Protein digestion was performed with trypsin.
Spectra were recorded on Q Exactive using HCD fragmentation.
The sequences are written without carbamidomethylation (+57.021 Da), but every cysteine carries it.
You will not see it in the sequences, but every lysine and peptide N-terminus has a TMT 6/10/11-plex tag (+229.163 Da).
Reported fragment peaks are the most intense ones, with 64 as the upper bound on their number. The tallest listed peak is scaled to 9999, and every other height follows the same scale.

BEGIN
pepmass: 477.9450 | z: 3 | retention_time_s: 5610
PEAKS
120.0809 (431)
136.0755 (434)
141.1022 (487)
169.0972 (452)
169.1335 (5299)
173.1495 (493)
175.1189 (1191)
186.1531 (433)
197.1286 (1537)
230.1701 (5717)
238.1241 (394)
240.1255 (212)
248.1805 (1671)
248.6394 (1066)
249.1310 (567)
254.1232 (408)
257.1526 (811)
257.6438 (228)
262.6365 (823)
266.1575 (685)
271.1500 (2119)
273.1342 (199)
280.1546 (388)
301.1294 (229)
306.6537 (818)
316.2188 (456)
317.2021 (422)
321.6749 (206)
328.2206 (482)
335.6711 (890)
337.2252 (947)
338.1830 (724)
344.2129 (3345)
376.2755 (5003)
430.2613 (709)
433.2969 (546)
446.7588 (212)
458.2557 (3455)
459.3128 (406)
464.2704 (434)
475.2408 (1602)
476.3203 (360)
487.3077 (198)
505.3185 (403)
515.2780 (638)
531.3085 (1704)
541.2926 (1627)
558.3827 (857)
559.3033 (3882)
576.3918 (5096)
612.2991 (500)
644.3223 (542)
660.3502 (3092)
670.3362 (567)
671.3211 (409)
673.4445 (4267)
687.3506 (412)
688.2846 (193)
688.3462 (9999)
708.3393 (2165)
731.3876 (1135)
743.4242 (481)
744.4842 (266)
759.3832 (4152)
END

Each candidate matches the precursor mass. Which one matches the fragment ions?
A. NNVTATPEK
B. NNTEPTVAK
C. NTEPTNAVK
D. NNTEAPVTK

Choice D, NNTEAPVTK.

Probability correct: 99%
Fragment ions:
AP-CO internal: 141.10
AP internal: 169.10
PV-CO internal: 169.13
PV internal: 197.13
whole tag: 230.17
a1: 316.22
y4-H2O++: 328.22
y4++: 337.23
b1: 344.21
y1: 376.28
a2: 430.26
b2: 458.26
y2-H2O: 459.31
a3: 531.31
b3-H2O: 541.29
y3-H2O: 558.38
b3: 559.30
y3: 576.39
a4: 660.35
b4-H2O: 670.34
b4-NH3: 671.32
y4: 673.44
b4: 688.35
a5: 731.39
y5: 744.48
b5: 759.38